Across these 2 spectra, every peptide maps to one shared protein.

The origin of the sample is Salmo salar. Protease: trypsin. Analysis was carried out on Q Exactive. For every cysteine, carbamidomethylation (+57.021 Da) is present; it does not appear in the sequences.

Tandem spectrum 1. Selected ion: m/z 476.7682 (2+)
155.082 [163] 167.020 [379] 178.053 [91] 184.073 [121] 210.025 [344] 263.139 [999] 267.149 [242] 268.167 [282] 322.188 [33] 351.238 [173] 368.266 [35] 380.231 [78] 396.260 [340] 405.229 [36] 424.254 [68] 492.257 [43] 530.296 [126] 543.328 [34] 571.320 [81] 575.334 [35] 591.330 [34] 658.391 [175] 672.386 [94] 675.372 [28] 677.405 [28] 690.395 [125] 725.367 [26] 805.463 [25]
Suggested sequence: FFKPGLPF [0.99]
What each peak is:
mz,ion
155.082,internal-PG
263.139,y2
267.149,a2
268.167,internal-PGL
396.260,internal-KPGL
405.229,b3-H2O
530.296,y5
658.391,y6
672.386,b6-H2O
690.395,b6
805.463,y7

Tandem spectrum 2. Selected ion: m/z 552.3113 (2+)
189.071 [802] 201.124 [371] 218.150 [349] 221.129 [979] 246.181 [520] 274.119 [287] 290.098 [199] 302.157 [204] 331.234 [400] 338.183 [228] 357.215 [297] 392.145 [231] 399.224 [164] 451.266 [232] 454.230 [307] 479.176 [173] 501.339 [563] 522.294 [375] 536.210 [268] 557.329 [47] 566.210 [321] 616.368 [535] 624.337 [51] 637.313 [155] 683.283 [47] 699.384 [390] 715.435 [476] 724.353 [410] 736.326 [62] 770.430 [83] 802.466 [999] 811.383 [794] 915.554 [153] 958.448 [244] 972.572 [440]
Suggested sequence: MGLSVN[+0.9840]GLLAK [0.99]
What each peak is:
mz,ion
189.071,b2
201.124,y2-NH3
218.150,y2
302.157,b3
331.234,y3
357.215,internal-GLSV
399.224,internal-N[+0.9840]GLL
501.339,y5
616.368,y6
715.435,y7
802.466,y8
915.554,y9
972.572,y10

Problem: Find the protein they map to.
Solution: Complement C3 (LOC106569365, A0A1S3LZ12).